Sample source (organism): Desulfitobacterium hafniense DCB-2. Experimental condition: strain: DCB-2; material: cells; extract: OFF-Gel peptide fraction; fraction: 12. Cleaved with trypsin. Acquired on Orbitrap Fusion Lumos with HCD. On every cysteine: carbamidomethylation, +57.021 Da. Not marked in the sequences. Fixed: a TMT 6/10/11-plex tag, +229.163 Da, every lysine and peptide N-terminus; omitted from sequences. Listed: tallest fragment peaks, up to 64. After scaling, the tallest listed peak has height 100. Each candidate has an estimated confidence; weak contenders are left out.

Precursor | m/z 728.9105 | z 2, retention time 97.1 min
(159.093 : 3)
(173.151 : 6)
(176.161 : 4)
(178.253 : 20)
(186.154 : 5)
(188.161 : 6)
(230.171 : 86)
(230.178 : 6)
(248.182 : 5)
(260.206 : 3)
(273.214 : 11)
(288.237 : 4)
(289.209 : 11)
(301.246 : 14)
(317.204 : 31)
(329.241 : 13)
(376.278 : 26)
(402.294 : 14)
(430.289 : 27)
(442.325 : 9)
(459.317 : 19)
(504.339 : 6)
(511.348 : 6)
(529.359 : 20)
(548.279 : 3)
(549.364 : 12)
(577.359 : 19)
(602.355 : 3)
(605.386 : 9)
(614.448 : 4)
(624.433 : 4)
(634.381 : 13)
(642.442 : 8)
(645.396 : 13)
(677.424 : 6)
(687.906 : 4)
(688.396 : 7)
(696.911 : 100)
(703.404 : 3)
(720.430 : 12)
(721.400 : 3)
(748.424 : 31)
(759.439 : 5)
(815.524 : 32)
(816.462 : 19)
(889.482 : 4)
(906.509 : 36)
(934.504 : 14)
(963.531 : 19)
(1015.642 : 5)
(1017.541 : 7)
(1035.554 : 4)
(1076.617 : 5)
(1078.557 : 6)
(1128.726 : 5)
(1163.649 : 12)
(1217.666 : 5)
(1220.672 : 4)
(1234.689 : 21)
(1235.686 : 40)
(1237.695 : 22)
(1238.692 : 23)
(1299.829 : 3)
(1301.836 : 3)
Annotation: 376.28 [y1] | 317.20 [b1] | 430.29 [b2] | 577.36 [b3] | 634.38 [b4] | 748.42 [b5] | 934.50 [b6] | 459.32 [y2-CH4SO] | 645.40 [y3-CH4SO] | 759.44 [y4-CH4SO] | 816.46 [y5-CH4SO] | 963.53 [y6-CH4SO] | 1076.62 [y7-CH4SO] | 1017.54 [b7-CH4SO] | 289.21 [a1] | 402.29 [a2] | 549.36 [a3] | 720.43 [a5] | 906.51 [a6] | 696.91 [precursor-CH4SO^2] | 159.09 [W immonium] | 230.17 [whole tag]
Peptide call: SLFGNWM[+15.9949]K
Confidence: 99%
Monoisotopic mass: 1455.7950 Da | Mass error: +7.9 ppm | Share of listed intensity explained: 58% | Bonds covered: 7 of 7 | Protein match: Nitrilase/cyanide hydratase and apolipoprotein N-acyltransferase (Dhaf_0304, B8G0V2) | Neutral mass: 1455.806 Da | Order not fixed by the main ion series: none